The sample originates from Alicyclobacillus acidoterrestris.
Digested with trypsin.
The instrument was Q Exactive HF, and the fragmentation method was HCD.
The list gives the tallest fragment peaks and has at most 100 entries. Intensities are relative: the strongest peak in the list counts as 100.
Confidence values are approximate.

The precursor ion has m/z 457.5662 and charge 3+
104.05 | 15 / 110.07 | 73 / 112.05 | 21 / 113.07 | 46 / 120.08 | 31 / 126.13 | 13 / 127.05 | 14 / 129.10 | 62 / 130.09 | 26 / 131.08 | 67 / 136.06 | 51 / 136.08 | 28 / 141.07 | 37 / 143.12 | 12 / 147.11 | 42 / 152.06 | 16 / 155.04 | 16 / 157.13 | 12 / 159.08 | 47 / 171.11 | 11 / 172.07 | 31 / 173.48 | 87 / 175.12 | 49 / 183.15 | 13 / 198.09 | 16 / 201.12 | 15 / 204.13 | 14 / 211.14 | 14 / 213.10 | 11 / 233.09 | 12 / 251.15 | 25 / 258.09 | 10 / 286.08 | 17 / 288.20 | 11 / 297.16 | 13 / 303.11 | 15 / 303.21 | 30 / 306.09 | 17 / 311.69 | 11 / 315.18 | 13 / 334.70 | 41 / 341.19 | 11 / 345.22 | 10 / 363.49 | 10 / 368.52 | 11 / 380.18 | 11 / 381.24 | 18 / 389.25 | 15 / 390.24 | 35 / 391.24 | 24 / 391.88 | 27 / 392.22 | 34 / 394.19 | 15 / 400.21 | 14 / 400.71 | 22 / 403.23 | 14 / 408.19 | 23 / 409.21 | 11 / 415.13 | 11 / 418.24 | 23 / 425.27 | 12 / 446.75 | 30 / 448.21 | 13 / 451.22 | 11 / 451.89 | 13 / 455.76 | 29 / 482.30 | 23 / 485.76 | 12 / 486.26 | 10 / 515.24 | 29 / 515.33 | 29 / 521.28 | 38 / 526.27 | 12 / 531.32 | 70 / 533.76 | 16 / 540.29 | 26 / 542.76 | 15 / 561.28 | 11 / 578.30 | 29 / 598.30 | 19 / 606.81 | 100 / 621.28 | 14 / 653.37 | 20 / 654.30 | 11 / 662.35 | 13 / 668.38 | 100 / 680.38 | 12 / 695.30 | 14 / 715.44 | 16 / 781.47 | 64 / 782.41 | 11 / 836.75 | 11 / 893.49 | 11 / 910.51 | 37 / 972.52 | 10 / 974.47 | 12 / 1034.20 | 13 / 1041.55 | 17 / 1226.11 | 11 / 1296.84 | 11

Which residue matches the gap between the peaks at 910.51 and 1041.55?
Measured gap 131.04 versus residue mass 131.04: a match to methionine (M).

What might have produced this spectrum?
GTGNMELHLDRK, probability 99%

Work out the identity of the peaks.
104.05 is M immonium, 110.07 is H immonium, 129.10 is y1-H2O, 130.09 is y1-NH3, 131.08 is a2, 141.07 is b2-H2O, 147.11 is y1, 159.08 is b2, 172.07 is int GN, 198.09 is b3-H2O, 251.15 is int LH, 303.11 is int GNM, 303.21 is y2, 334.70 is y5^2+, 391.24 is y6^2+, 418.24 is y3, 446.75 is y7-H2O^2+, 451.89 is precursor-NH3^3+, 455.76 is y7^2+, 521.28 is y8^2+, 531.32 is y4, 578.30 is y9^2+, 598.30 is y10-NH3^2+, 606.81 is y10^2+, 668.38 is y5, 781.47 is y6, 893.49 is y7-NH3, 910.51 is y7, 1041.55 is y8

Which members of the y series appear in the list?
y1, y2, y3, y4, y5, y6, y7, y8, y9 and y10.

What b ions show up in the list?
b2.